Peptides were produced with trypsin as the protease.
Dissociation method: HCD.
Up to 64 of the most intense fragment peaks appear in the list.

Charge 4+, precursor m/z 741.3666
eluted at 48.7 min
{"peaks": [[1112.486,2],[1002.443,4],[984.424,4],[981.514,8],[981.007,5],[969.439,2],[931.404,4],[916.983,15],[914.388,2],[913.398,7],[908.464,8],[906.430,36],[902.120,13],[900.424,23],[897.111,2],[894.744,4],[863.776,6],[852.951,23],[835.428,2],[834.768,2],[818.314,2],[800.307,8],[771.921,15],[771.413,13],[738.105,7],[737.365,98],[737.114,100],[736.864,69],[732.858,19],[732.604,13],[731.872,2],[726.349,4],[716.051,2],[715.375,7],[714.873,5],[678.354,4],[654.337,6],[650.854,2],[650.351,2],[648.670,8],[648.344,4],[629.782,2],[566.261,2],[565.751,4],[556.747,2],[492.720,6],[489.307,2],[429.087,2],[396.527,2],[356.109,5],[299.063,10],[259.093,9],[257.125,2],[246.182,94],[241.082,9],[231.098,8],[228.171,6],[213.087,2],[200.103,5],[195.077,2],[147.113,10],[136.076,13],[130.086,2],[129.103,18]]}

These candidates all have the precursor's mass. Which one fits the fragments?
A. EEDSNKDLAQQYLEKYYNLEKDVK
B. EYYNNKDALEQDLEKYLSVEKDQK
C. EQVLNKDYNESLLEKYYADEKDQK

Option A. Counting the matched b and y ions gives 20 for A, 1 for B and 1 for C.

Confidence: 99%
Fragment annotation: y1 at 147.113 | y2 at 246.182 | y4 at 489.307 | y10(2+) at 650.351 | y11(2+) at 714.873 | y12(2+) at 771.413 | y13(2+) at 852.951 | y14(2+) at 916.983 | y15(2+) at 981.007 | y15(3+) at 654.337 | y20(3+) at 834.768 | y21(3+) at 863.776 | y22(3+) at 902.120 | b2 at 259.093 | b7 at 818.314 | b8 at 931.404 | b9 at 1002.443 | b10(2+) at 565.751 | b11(2+) at 629.782 | b22(3+) at 906.430 | y1-H2O at 129.103 | y1-NH3 at 130.086 | y2-H2O at 228.171 | y14-NH3(2+) at 908.464 | b2-H2O at 241.082 | b3-H2O at 356.109 | b7-H2O at 800.307 | b8-H2O at 913.398 | b8-NH3 at 914.388 | b9-H2O at 984.424 | b9-H2O(2+) at 492.720 | b10-H2O at 1112.486 | b10-H2O(2+) at 556.747 | b16-NH3(2+) at 969.439 | a2 at 231.098 | prec-H2O(4+) at 736.864 | prec-NH3(4+) at 737.114 | internal-AQ at 200.103 | internal-QQ at 257.125 | imm Y at 136.076 | y10(2+) 13C at 650.854 | y11(2+) 13C at 715.375 | prec-NH3(4+) 13C at 737.365 | y12(2+) 13C at 771.921 | y15(2+) 13C at 981.514